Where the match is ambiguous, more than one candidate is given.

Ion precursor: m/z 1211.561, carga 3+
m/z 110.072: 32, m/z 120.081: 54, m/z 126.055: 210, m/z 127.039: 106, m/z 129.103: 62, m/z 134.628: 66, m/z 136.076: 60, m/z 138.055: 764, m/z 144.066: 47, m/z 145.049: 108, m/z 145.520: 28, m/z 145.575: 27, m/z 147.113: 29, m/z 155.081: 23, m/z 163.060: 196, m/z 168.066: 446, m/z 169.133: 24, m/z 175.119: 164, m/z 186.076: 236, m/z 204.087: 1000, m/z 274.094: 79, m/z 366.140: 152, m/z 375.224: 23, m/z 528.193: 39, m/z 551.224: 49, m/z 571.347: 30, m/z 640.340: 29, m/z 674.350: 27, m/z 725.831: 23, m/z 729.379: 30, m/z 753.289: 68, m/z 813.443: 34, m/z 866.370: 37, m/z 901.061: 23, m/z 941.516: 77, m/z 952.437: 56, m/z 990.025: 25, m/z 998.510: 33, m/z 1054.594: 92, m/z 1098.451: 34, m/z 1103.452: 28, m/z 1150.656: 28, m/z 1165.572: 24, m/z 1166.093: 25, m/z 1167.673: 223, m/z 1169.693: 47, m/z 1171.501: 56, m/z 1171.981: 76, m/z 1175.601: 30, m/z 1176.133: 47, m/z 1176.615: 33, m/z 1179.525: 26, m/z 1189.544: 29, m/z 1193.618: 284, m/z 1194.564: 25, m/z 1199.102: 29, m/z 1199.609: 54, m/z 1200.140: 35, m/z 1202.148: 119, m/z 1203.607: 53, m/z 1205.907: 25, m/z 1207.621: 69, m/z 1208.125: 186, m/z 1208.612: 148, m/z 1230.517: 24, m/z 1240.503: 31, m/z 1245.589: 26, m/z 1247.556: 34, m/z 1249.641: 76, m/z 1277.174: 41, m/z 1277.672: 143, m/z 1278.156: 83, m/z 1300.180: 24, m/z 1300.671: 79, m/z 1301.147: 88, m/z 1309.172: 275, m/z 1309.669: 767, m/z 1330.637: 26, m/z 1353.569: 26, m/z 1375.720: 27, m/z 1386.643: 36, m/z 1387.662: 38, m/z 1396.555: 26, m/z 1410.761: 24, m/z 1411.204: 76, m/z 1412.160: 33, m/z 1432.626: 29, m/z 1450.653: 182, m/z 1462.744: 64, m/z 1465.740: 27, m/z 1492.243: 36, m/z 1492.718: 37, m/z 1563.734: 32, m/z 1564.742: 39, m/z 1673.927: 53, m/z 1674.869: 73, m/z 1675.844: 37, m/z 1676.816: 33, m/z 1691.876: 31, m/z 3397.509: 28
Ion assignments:
HexNAc fragment: 138.055
HexNAc fragment: 144.066
y2 2+: 145.575
HexNAc-2H2O: 168.066
y1: 175.119
HexNAc-H2O: 186.076
HexNAc: 204.087
HexHexNAc: 366.140
Hex2HexNAc: 528.193
y4: 551.224
b5: 571.347
y6: 753.289
b7: 813.443
y7: 866.370
b8: 941.516
b9: 1054.594
b10-NH3: 1150.656
b10: 1167.673
Y0 2+: 1207.621
Y0 2+ isotope: 1208.125
y11-NH3: 1230.517
y11: 1247.556
Y1 2+: 1309.172
Y1 2+ isotope: 1309.669
Shortlist: {"KIESINQQLLPLGN[Glycan:HexNAc2Hex5]ISDNM[Oxidation]DR as its M+2 isotope": "90%"}
Mods: an N-glycan of composition HexNAc2Hex5 on N14 and oxidation on M19 | Theoretical neutral mass: 3629.6500 Da | Explained intensity: 54% | Bonds covered: 10 of 20 | From protein: Laminin subunit alpha-3 (LAMA3, Q16787) | Taxon: Homo sapiens | Stretches of unproven order: K1-I5, N6-Q7, P11-N14, S16-D17, N18-M19

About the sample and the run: Derived from Homo sapiens. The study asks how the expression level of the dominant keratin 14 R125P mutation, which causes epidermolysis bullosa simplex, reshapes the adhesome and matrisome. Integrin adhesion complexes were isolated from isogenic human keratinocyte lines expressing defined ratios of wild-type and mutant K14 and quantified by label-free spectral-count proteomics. Conditions of this sample: material: integrin adhesion complexes from keratinocytes; time: 72 h culture; extract: DTBP-crosslinked integrin adhesion complex isolation, in-gel trypsin digestion. Cleavage enzyme: trypsin. The instrument in this experiment was Q Exactive HF.